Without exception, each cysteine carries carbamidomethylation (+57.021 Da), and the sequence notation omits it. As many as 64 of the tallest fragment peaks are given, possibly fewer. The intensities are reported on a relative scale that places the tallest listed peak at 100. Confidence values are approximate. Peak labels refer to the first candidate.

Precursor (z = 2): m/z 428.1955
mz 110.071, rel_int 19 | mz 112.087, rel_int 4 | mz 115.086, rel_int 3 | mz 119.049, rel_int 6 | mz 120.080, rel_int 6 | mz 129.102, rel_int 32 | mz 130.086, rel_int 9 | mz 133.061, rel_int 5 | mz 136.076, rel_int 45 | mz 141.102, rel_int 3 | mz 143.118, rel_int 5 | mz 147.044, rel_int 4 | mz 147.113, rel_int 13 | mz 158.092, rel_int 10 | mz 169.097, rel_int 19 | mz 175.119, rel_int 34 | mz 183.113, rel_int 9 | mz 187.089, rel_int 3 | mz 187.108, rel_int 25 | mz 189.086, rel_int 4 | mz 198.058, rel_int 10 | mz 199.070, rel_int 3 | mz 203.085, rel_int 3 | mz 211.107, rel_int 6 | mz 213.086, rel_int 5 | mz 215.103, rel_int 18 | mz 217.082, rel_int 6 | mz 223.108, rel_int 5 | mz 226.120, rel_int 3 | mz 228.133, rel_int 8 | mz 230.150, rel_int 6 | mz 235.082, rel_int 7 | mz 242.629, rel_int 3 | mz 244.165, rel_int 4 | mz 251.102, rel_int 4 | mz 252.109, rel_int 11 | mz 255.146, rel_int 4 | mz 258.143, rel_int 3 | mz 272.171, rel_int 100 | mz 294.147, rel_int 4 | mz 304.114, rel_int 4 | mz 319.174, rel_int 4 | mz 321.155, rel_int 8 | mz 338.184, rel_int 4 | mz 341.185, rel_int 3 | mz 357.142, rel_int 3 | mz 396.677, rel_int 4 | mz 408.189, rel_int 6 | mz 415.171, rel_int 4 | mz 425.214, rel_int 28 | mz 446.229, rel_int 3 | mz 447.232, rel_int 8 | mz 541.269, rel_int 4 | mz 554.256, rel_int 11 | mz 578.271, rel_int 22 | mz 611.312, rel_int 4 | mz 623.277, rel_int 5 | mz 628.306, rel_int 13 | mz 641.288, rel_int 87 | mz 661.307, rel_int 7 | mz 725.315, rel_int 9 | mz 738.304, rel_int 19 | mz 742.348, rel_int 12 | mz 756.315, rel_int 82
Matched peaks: 175.119 y1; 338.184 y2; 425.214 y3; 554.256 y4; 641.288 y5; 756.315 y6; 215.103 b2; 158.092 y1-NH3; 321.155 y2-NH3; 408.189 y3-NH3; 623.277 y5-H2O; 738.304 y6-H2O; 187.108 a2; 189.086 int SE-CO; 199.070 int SE-H2O; 217.082 int SE; 223.108 int SY-CO; 251.102 int SY; 304.114 int SES; 112.087 immonium R-NH3; 136.076 immonium Y
First choice: VDSESYR
Reliability: 0.99
Other possibilities: n/a
Molecular formula: C35H54N10O15
Matched intensity: 50%
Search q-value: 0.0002
Source protein: Enolase-phosphatase E1 (Enoph1, Q8BGB7)
Residues: 185-191
Taxon: Mus musculus
Observed mass: 854.376 Da

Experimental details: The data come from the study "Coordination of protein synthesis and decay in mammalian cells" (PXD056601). Derived from Mus musculus. Proteins were subjected to digestion with trypsin. Mass spectrometer Orbitrap Exploris 480, fragmentation HCD.